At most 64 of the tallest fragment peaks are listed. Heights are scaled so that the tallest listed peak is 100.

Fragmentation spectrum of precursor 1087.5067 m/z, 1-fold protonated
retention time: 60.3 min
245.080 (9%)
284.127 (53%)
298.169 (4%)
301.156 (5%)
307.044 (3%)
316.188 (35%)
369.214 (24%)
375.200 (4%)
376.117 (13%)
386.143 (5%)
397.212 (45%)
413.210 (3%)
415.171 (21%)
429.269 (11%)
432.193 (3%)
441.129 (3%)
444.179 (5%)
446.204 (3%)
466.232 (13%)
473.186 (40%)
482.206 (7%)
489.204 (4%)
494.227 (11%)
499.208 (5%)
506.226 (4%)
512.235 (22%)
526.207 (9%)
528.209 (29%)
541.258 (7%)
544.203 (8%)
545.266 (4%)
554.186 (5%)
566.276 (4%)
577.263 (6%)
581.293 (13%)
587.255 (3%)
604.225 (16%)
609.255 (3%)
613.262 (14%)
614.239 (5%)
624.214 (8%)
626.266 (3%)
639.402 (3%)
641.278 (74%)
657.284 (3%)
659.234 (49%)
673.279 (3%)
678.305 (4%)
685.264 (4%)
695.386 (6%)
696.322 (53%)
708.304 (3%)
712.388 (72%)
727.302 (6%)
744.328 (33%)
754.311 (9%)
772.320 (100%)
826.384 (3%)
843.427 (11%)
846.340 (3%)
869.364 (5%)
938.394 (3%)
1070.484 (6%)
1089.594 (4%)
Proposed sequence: DEMPADLPSL, high, 99%
Chemical formula: C46H74N10O18S; Source protein: Albumin (ALB, P02768); Position in protein: 320-329; Order taken from the database: D1-E2, P4-A5, S9-L10
Labelled peaks: b2 = 245.080; int(PAD) = 284.127; y3 = 316.188; b3 = 376.117; int(PADL) = 397.212; int(MPAD) = 415.171; y4 = 429.269; b5-H2O = 526.207; b5 = 544.203; int(PADLPS) = 581.293; b6 = 659.234; y7 = 712.388; a7 = 744.328; b7-H2O = 754.311; b7 = 772.320; y8 = 843.427; b8 = 869.364; b9-H2O = 938.394; precursor-NH3 = 1070.484

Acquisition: Sampled organism(s): Homo sapiens. No protease was used to prepare these peptides. Measured on timsTOF SCP.